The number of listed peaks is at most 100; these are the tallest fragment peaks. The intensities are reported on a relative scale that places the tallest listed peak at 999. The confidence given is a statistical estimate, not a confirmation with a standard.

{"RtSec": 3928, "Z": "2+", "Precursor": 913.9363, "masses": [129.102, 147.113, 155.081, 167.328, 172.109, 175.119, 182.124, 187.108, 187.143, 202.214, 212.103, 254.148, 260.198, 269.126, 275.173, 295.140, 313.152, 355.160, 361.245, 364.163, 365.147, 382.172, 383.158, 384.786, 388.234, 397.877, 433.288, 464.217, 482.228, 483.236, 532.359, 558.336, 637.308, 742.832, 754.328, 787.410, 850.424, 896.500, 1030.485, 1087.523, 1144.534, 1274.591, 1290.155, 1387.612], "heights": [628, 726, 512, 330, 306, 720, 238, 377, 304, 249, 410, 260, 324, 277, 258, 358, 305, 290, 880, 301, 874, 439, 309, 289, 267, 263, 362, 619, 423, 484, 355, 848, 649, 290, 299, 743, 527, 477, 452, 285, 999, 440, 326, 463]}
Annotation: 175.119: y1 | 388.234: y4 | 558.336: y6 | 787.410: y9 | 1030.485: y12 | 1087.523: y13 | 1144.534: y14 | 1387.612: y17 | 742.832: y18++ | 187.108: b2 | 212.103: GPG internal | 254.148: VGP internal | 269.126: GPGG internal
Candidate: VSVGPGGEGGGGEGGDVAAAAR
Conf.: 90%
Modified residues: none | Formula: C73H119N25O30 | Error: +1.4 ppm | Explained intensity: 33% | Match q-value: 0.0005 | Order not shown by the fragments: V1-S2, V3-G4, G6-E8, G11-E13, G14-D16, V17-A18

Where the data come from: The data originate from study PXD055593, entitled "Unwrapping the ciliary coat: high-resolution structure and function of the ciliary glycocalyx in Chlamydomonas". The biological source of the sample is Chlamydomonas reinhardtii. Isolated cilia lysed in Tris/SDS buffer with sonication, 60 µg protein digested with trypsin and desalted; nano-LC on a 50 cm C18 column, Q Exactive HF, in-source collision-induced dissociation MS/MS for N-glycopeptide identification. Enzyme: trypsin. Acquisition details: instrument Q Exactive HF, fragmentation HCD.